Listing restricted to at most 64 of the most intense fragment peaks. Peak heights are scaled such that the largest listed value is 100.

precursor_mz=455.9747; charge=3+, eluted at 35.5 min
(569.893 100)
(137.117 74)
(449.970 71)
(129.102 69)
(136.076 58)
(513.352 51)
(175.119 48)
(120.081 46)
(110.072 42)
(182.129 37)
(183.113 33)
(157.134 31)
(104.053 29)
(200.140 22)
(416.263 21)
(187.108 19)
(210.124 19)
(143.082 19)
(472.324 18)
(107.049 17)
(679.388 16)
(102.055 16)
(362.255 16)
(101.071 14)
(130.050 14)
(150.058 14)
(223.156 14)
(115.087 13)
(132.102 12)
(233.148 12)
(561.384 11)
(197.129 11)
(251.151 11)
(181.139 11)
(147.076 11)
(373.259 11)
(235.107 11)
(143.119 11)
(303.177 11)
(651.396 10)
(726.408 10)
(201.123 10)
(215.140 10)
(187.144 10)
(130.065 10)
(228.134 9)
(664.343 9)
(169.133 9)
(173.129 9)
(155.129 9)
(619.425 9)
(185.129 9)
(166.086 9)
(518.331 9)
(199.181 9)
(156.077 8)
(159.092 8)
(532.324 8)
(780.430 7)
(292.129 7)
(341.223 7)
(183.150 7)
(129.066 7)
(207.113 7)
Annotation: a_1 = 101.071, y_1 = 175.119, a_2 = 200.140, b_2-H2O = 210.124, b_2 = 228.134, y_3 = 373.259, precursor-H2O³⁺ = 449.970, y_4 = 472.324, y_9²⁺ = 513.352, y_10-NH3²⁺ = 561.384, y_10²⁺ = 569.893, y_11²⁺ = 619.425
Suggested sequence: QVLLGRKVVVVR - 0.99
Modifications: none | Monoisotopic mass: 1364.8980 Da | Precursor mass error: +3.1 ppm | Share of listed intensity explained: 30% | Taxon: Homo sapiens

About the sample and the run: Derived from Homo sapiens. Sample details: material: cell lysate; method: SILAC, Q Exactive; silac pair: MCF-10A vs MCF-7. Proteins were subjected to digestion with trypsin. Note that fragmentation was by HCD.